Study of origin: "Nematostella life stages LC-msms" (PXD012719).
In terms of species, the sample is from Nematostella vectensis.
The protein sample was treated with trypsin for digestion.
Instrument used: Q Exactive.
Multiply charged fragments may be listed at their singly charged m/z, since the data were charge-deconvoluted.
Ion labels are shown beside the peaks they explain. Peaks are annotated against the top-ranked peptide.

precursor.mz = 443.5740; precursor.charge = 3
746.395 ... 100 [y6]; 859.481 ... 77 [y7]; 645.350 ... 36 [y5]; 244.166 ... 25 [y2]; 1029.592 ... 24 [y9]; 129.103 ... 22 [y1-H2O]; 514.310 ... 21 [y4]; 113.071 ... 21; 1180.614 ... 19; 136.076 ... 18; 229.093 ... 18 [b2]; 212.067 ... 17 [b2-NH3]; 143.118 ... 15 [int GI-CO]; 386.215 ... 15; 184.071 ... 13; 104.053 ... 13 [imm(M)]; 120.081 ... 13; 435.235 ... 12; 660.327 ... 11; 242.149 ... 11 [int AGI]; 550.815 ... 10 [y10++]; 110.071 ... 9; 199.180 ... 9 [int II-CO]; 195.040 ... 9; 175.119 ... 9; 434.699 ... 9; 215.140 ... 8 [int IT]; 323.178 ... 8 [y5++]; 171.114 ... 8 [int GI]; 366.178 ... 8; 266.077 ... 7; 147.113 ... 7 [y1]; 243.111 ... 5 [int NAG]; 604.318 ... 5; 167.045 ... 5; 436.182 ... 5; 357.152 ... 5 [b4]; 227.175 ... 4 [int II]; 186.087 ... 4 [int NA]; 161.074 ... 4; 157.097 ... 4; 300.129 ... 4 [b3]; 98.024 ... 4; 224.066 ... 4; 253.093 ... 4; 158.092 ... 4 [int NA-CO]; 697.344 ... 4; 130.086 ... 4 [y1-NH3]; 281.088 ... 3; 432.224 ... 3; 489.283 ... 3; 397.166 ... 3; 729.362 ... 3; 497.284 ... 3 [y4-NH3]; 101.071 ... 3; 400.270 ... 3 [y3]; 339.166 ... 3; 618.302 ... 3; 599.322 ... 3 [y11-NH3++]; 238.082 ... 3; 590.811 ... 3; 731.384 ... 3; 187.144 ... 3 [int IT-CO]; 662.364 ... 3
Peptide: NNAGIITMNRPK (0.99)
Modifications: none
Theoretical neutral mass: 1327.7031 Da
Mass error: -2.2 ppm
Bond coverage: 10 of 11
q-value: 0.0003
Observed mass: 1327.700 Da